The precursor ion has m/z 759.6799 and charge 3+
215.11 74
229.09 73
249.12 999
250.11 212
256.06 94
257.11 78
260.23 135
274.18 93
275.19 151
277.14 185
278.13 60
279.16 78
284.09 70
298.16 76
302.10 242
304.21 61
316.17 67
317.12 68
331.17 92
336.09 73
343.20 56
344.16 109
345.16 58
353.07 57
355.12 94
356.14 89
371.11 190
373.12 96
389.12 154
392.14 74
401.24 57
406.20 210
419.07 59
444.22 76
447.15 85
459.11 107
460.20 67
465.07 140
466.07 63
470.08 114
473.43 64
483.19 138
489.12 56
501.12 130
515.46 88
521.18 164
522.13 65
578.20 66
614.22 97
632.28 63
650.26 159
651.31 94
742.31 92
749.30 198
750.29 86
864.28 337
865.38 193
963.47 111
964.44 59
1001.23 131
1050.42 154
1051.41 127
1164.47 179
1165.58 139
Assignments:
249.12 → a2
275.19 → y2
277.14 → b2
389.12 → y3-NH3 or y10^3+
392.14 → b3
406.20 → y3
447.15 → b8^2+
521.18 → y4
522.13 → y4 M+1
578.20 → b5
614.22 → b11^2+
632.28 → y5-H2O
650.26 → y5
749.30 → y6
750.29 → y6 M+1
864.28 → y7
865.38 → y7 M+1
963.47 → y8
964.44 → y8 M+1
1001.23 → y18^2+
1050.42 → y9
1051.41 → y9 M+1
1164.47 → y10
1165.58 → y10 M+1
Leading candidate: LYDGESVEGYNSVDVEDMKK
P(correct): 99%
Modified residues: none; Formula: C97H149N23O38S; Precursor error: +1.1 ppm; Share of listed intensity explained: 53%; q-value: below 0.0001; Protein: ATP-dependent protease PrkA (prkA, P39134); Protein positions: 380-399; Measured neutral mass: 2276.018 Da; Order taken from the database: L1-Y2, G4-E5, S6-E8, G9-Y10

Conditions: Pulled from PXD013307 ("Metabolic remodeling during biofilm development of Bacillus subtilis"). Material from Bacillus subtilis subsp. subtilis NCIB 3610 = ATCC 6051 = DSM 10 was analysed. The proteins underwent trypsin digestion. Fragmentation type: HCD. Expect fragment mass errors of up to 0.5 m/z.